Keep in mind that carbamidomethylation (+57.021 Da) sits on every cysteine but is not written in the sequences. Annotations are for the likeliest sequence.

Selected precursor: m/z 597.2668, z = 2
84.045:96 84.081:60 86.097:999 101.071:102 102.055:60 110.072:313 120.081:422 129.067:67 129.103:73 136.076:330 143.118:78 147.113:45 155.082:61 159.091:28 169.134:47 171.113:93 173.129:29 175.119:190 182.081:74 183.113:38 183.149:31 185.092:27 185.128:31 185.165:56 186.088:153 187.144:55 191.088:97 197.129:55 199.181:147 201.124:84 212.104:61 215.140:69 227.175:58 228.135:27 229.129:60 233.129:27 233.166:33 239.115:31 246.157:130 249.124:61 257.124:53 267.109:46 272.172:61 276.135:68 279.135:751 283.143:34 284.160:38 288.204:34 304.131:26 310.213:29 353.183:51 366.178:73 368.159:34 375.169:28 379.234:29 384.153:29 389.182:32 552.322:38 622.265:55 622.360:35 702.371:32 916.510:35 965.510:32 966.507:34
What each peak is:
182.081  y(1)
279.135  y(2)
129.067  b(2)
186.088  b(3)
257.124  b(4)
389.182  y(3)-18
239.115  b(4)-18
622.265  b(7)-18
101.071  a(2)
229.129  a(4)
368.159  internal GYF
384.153  internal YGY
84.045  imm. Q-17
120.081  imm. F
136.076  imm. Y
Proposed peptides:
1. GAGAYGYFQPY | 0.99
Mass error: +0.1 ppm
Explained intensity: 37%
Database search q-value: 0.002
Specificity: one end was not made by the enzyme
Residues the ladder does not order: G1-A2, Y5-Q9

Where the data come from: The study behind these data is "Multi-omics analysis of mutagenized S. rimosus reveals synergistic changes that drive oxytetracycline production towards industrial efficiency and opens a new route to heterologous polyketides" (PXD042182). Species of origin: Streptomyces rimosus subsp. rimosus. Sample details: material: cells. The proteins underwent trypsin digestion. Acquisition was done on Q Exactive HF. Fragments with a clear isotope pattern were recalculated as singly charged ions.